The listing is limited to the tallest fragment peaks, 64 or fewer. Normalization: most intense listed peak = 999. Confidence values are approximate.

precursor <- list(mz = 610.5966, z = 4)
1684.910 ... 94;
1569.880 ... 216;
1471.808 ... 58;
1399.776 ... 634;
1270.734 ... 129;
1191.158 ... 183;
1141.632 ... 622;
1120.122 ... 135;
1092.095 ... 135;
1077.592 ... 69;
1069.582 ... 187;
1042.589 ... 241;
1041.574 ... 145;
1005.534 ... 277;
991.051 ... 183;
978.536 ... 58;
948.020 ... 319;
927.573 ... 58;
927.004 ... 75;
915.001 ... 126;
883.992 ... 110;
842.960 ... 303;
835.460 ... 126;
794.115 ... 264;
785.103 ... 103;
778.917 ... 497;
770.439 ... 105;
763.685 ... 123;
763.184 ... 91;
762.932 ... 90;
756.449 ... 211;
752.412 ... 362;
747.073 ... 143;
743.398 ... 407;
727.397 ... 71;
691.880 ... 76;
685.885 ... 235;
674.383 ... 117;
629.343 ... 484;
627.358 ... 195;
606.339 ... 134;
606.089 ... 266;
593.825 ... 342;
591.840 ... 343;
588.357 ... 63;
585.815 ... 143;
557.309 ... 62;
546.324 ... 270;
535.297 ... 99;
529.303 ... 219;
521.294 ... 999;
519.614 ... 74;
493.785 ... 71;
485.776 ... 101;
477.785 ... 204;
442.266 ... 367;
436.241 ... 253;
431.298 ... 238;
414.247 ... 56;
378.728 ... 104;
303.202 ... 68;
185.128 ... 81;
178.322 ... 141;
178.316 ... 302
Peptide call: AITKDQLIADLAEAVDAPKTTVR
Certainty: tentative, 45%
Competing matches: ALTKDQLIADLAEAVDAPKTTVR (tentative, 45%)
These differ only by I and L, which have the same mass.
Fragment ions (first sequence):
b2	185.128
c3	303.202
z7^2+	378.728
c4	431.298
z8^2+	436.241
b8^2+	442.266
b9^2+	477.785
z9^2+	485.776
y9^2+	493.785
y15^3+	519.614
z10^2+	521.294
b5	529.303
b10^2+	535.297
c5	546.324
y16^3+	557.309
z11^2+	585.815
z5	588.357
b11^2+	591.840
y11^2+	593.825
precursor-H2O^4+	606.089
precursor-NH3^4+	606.339
b12^2+	627.358
y12^2+	629.343
c6	674.383
y13^2+	685.885
b13^2+	691.880
b14^2+	727.397
y14^2+	743.398
z21^3+	747.073
y21^3+	752.412
z7	756.449
b7	770.439
y15^2+	778.917
y16^2+	835.460
c16^2+	842.960
z17^2+	883.992
c18^2+	927.004
z18^2+	948.020
c19^2+	991.051
z19^2+	1005.534
z10	1041.574
z10+H	1042.589
b10	1069.582
y20^2+	1077.592
c21^2+	1092.095
c22^2+	1141.632
c12	1270.734
c13	1399.776
c15	1569.880
c16	1684.910

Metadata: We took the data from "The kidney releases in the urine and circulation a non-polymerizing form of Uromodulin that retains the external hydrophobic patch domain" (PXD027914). Cleaved with trypsin. Fragmentation method: EThcD.